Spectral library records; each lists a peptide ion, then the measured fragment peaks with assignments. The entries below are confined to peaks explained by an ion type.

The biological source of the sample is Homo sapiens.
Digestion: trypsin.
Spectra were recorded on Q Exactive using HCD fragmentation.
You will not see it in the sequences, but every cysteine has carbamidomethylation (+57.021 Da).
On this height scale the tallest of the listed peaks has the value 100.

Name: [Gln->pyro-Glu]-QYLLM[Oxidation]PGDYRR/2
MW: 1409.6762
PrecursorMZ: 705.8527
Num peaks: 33
136.076 10 Y immonium
158.092 2 y1-NH3+
175.119 22 y1+
261.127 3 internal LM[Oxidation]
270.107 3 internal PGD
360.192 4 a3+
373.683 2 y6-NH3++
382.196 12 y6++
388.187 23 b3+
417.143 2 internal M[Oxidation]PGD
423.715 5 y7-CH4SO++
455.713 3 y7++
473.276 7 a4+
477.257 4 y3-NH3+
480.257 3 y8-CH4SO++
494.283 27 y3+
501.271 19 b4+
512.255 3 y8++
584.309 3 b5-CH4SO+
589.272 2 internal PGDYR
591.299 3 y4-H2O+
592.289 2 y4-NH3+
609.311 3 y4+
648.306 5 b5+
673.846 100 prec-CH4SO++
696.841 3 prec-H2O++
746.359 15 y6-NH3+
763.384 14 y6+
846.423 3 y7-CH4SO+
853.408 2 b8-CH4SO+
893.394 2 y7-NH3+
910.428 2 y7+
1172.580 2 b10-CH4SO+
Confidence: 98%